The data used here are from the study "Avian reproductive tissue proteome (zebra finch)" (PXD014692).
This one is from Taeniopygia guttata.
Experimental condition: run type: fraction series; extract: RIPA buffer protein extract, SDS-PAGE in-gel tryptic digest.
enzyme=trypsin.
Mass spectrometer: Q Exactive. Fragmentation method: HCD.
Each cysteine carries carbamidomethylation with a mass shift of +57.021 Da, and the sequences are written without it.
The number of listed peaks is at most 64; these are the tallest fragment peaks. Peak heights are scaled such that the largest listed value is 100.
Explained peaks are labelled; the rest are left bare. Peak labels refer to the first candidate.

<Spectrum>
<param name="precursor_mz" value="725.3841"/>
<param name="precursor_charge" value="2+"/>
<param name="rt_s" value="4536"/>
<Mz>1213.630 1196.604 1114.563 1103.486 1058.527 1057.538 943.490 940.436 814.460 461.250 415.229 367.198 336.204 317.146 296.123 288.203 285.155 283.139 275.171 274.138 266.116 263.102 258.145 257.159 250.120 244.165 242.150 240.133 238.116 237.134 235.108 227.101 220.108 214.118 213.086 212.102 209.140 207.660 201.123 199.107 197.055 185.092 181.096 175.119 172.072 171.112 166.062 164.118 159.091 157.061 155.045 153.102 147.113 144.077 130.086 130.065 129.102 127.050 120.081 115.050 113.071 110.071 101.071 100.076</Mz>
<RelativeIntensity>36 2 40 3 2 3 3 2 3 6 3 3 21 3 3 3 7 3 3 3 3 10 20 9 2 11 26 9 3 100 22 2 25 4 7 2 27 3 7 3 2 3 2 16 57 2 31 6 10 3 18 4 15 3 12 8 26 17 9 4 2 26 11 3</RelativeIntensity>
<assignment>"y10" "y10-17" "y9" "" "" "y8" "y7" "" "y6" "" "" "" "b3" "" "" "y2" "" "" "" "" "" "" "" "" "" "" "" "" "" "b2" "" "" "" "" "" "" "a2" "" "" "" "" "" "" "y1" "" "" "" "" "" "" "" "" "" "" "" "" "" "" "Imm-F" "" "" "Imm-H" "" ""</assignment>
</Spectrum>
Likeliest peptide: VHVGNEEFLHLR [confident]
Molecular formula: C65H100N20O18
Calculated mass: 1448.7524 Da
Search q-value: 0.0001